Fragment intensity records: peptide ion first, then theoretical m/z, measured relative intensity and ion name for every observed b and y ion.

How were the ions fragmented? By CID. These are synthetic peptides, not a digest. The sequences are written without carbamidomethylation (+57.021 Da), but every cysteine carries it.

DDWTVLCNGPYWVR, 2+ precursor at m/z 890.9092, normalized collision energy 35
(274.19,14) [y(2)] (417.14,7) [b(3)] (460.27,43) [y(3)] (518.19,14) [b(4)] (526.24,7) [y(8)^2+]
(582.78,5) [y(9)^2+] (617.26,18) [b(5)] (623.33,5) [y(4)] (632.32,9) [y(10)^2+] (682.84,14) [y(11)^2+]
(720.38,55) [y(5)] (730.34,39) [b(6)] (775.88,43) [y(12)^2+] (777.40,73) [y(6)] (833.40,68) [y(13)^2+]
(1004.41,18) [b(8)] (1051.48,82) [y(8)] (1061.44,25) [b(9)] (1158.49,9) [b(10)] (1164.56,100) [y(9)]
(1263.63,27) [y(10)] (1321.55,14) [b(11)] (1364.68,9) [y(11)] (1507.63,16) [b(12)] (1606.70,25) [b(13)]

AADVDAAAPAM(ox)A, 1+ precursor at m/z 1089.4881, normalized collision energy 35
(405.18,98) [y(4)] (472.20,2) [b(5)] (476.22,46) [y(5)] (543.24,6) [b(6)] (547.25,13) [y(6)]
(614.28,17) [b(7)] (618.29,4) [y(7)] (685.32,100) [b(8)] (733.32,7) [y(8)] (782.37,5) [b(9)]
(832.39,4) [y(9)] (853.41,14) [b(10)] (947.41,3) [y(10)] (1000.44,56) [b(11)]

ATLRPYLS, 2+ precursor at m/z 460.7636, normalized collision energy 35
(173.09,3) [b(2)] (219.13,4) [y(2)] (351.70,1) [b(6)^2+] (374.72,2) [y(6)^2+] (408.24,100) [b(7)^2+]
(425.25,2) [y(7)^2+] (442.28,29) [b(4)] (479.25,12) [y(4)] (635.35,4) [y(5)] (702.39,10) [b(6)]
(748.44,11) [y(6)] (815.48,38) [b(7)]

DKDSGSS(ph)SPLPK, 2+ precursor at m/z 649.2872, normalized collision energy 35
(244.17,6) [y(2)] (359.16,3) [b(3)] (446.19,2) [b(4)] (454.30,3) [y(4)] (470.21,1) [y(9)^2+]
(503.21,2) [b(5)] (541.33,5) [y(5)] (576.23,2) [b(11)^2+] (590.24,1) [b(6)] (591.77,100) [y(11)^2+]
(708.33,1) [y(6)] (852.39,1) [y(8)] (939.42,5) [y(9)] (1054.45,7) [y(10)]

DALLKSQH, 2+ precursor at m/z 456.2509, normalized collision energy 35
(156.08,32) [y(1)] (187.07,28) [b(2)] (284.14,2) [y(2)] (300.16,68) [b(3)] (306.68,8) [y(5)^2+]
(363.22,100) [y(6)^2+] (371.17,36) [y(3)] (378.72,2) [b(7)^2+] (398.74,83) [y(7)^2+] (413.24,24) [b(4)]
(499.26,73) [y(4)] (541.33,3) [b(5)] (612.35,98) [y(5)] (628.37,4) [b(6)] (725.43,20) [y(6)]
(756.43,33) [b(7)]

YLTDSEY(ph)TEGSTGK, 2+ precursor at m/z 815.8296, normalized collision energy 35
(277.15,24) [b(2)] (305.18,11) [y(3)] (340.17,3) [y(7)^2+] (378.20,17) [b(3)] (392.21,8) [y(4)]
(449.24,32) [y(5)] (493.23,20) [b(4)] (526.20,10) [y(9)^2+] (569.72,37) [y(10)^2+] (578.28,22) [y(6)]
(580.26,6) [b(5)] (627.23,11) [y(11)^2+] (677.76,100) [y(12)^2+] (679.33,53) [y(7)] (709.30,16) [b(6)]
(734.30,28) [y(13)^2+] (922.36,54) [y(8)] (952.33,18) [b(7)] (1051.40,33) [y(9)] (1053.38,5) [b(8)]
(1138.43,82) [y(10)] (1182.42,18) [b(9)] (1239.45,4) [b(10)] (1253.46,60) [y(11)] (1326.48,5) [b(11)]
(1354.50,82) [y(12)] (1427.53,4) [b(12)] (1467.59,3) [y(13)] (1484.55,3) [b(13)]

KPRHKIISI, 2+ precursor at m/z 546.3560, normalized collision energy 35
(219.13,5) [y(2)] (324.21,3) [b(5)^2+] (332.22,3) [y(3)] (380.75,10) [b(6)^2+] (382.26,2) [b(3)]
(433.78,2) [y(7)^2+] (437.29,100) [b(7)^2+] (445.30,2) [y(4)] (480.81,46) [b(8)^2+] (482.31,6) [y(8)^2+]
(519.32,8) [b(4)] (573.40,3) [y(5)] (647.41,8) [b(5)] (710.46,3) [y(6)] (760.49,17) [b(6)]
(866.56,3) [y(7)] (873.58,3) [b(7)] (963.61,3) [y(8)]

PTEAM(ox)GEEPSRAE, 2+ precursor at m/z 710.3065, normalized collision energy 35
(328.15,7) [b(3)] (375.20,5) [y(3)] (399.19,11) [b(4)] (462.23,3) [y(4)] (511.22,2) [y(9)^2+]
(546.22,9) [b(5)] (559.28,100) [y(5)] (601.26,31) [b(11)^2+] (603.24,3) [b(6)] (611.26,23) [y(11)^2+]
(636.78,34) [b(12)^2+] (661.78,9) [y(12)^2+] (688.33,44) [y(6)] (732.29,9) [b(7)] (817.37,11) [y(7)]
(861.33,27) [b(8)] (874.39,56) [y(8)] (958.38,5) [b(9)] (1021.43,20) [y(9)] (1045.41,2) [b(10)]
(1092.46,19) [y(10)] (1221.51,17) [y(11)] (1322.55,4) [y(12)]

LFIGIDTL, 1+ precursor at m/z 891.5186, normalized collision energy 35
(261.16,1) [b(2)] (348.18,2) [y(3)] (374.24,4) [b(3)] (431.27,29) [b(4)] (461.26,3) [y(4)]
(518.28,16) [y(5)] (544.35,57) [b(5)] (631.37,91) [y(6)] (659.38,46) [b(6)] (760.42,100) [b(7)]
(778.43,6) [y(7)]

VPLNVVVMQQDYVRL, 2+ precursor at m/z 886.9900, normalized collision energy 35
(288.20,9) [y(2)] (310.21,2) [b(3)] (387.27,7) [y(3)] (424.26,32) [b(4)] (523.32,36) [b(5)]
(526.76,1) [y(8)^2+] (550.33,26) [y(4)] (622.39,38) [b(6)] (625.83,2) [y(10)^2+] (665.36,20) [y(5)]
(721.46,19) [b(7)] (793.42,30) [y(6)] (821.44,65) [b(14)^2+] (837.46,20) [y(14)^2+] (852.50,9) [b(8)]
(921.48,49) [y(7)] (980.56,9) [b(9)] (1052.52,100) [y(8)] (1108.62,6) [b(10)] (1151.59,100) [y(9)]
(1223.65,12) [b(11)] (1250.66,91) [y(10)] (1349.72,16) [y(11)] (1386.71,6) [b(12)] (1463.77,14) [y(12)]
(1485.78,8) [b(13)] (1576.85,7) [y(13)]

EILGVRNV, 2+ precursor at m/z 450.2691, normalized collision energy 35
(232.13,2) [y(2)] (243.13,13) [b(2)] (244.15,2) [y(4)^2+] (329.21,42) [y(6)^2+] (356.22,5) [b(3)]
(388.23,100) [y(3)] (391.73,4) [b(7)^2+] (413.24,3) [b(4)] (487.30,10) [y(4)] (512.31,4) [b(5)]
(544.32,46) [y(5)] (657.40,32) [y(6)] (668.41,2) [b(6)] (782.45,2) [b(7)]